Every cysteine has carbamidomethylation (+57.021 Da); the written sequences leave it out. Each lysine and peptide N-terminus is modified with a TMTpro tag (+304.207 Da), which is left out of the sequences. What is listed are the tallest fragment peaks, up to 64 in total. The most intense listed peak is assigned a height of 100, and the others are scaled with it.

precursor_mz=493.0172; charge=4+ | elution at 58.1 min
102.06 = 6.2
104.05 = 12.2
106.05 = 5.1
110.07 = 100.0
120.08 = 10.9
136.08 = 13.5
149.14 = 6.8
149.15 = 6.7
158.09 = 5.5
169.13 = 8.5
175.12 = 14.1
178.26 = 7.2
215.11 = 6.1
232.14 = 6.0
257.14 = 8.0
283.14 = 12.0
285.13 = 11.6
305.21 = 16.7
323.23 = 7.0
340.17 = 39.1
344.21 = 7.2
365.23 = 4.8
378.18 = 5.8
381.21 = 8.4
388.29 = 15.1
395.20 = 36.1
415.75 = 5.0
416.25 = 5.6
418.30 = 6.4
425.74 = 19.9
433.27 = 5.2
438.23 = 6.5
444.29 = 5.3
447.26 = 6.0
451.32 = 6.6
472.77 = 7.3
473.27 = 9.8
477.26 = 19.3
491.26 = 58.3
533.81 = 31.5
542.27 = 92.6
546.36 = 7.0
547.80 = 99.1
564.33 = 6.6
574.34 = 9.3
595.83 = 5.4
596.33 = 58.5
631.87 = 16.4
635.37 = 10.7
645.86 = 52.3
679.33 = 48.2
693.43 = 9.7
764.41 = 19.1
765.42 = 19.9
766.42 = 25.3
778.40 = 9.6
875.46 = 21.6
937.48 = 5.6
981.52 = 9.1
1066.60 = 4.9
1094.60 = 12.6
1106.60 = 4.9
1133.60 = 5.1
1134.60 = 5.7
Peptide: RPEYMLPVHFYGR
Chance of being right: 99%
Other contenders: n/a
Mass error: +1.6 ppm | Backbone bonds with an ion: 10 of 12 | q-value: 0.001 | Source protein: Glycogen phosphorylase, brain form (Pygb, Q8CI94) | Residues: 194-206 | Taxon: Mus musculus | Specificity: one end was not made by the enzyme | Order not shown by the fragments: R1-E3
Matched peaks:
175.12 y1
232.14 y2
395.20 y3
542.27 y4
679.33 y5
340.17 y5++
778.40 y6
875.46 y7
438.23 y7++
344.21 b3++
425.74 b4++
981.52 b5
491.26 b5++
1094.60 b6
547.80 b6++
596.33 b7++
645.86 b8++
158.09 y1-NH3
215.11 y2-NH3
378.18 y3-NH3
1066.60 a6
257.14 int. HF-CO
285.13 int. HF
102.06 imm E
104.05 imm M
110.07 imm H
120.08 imm F
136.08 imm Y
305.21 intact tag

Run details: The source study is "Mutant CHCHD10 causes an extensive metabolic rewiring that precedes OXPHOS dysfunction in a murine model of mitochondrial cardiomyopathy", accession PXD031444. In terms of species, the sample is from Mus musculus. Sample conditions: material: heart. Enzyme used for proteolysis: trypsin. MS instrument: Orbitrap Fusion Lumos | fragmentation: HCD.